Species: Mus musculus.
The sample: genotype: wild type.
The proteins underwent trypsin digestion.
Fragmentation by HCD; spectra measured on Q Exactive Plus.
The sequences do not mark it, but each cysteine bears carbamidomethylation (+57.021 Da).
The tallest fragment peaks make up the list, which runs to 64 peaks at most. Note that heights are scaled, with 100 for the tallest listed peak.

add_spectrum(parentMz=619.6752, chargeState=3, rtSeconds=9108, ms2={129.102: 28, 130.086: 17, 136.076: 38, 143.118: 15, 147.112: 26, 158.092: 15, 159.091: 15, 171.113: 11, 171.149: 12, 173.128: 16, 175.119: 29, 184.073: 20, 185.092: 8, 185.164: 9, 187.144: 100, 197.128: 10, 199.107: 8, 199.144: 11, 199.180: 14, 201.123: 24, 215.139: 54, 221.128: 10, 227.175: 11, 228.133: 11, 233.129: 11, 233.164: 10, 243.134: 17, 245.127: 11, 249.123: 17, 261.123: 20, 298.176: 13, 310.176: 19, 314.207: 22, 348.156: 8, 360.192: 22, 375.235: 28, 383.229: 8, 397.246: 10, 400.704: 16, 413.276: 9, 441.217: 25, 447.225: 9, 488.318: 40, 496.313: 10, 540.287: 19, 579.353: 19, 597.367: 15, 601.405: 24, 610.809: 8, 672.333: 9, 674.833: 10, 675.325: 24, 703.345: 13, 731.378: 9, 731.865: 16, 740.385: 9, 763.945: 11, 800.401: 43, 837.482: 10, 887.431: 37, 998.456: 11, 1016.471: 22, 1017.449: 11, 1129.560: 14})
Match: TIVVTTILESPYVMYK (prob. 0.99)
PTMs: none
Formula: C87H141N17O25S
Monoisotopic mass: 1856.0005 Da
Backbone bonds with an ion: 12 of 15
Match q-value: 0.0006
Observed mass: 1856.004 Da
Matched peaks: y1-H2O at 129.102, y1-NH3 at 130.086, Imm-Y at 136.076, y1 at 147.112, internal-VV-CO at 171.149, internal-VT-CO at 173.128, internal-SP at 185.092, a2 at 187.144, b2-H2O at 197.128, internal-VV at 199.144, internal-IL-CO at 199.180, internal-VT at 201.123, b2 at 215.139, internal-IL at 227.175, internal-PY-CO at 233.129, internal-LE at 243.134, internal-PY at 261.123, y2 at 310.176, b3 at 314.207, internal-SPY at 348.156, internal-PYV at 360.192, y6 2+ at 400.704, b4 at 413.276, y3 at 441.217, internal-SPYV at 447.225, b5-H2O at 496.313, y4 at 540.287, b6-H2O at 597.367, y5 at 703.345, y6 at 800.401, y7 at 887.431, y8-H2O at 998.456, y8 at 1016.471, y9 at 1129.560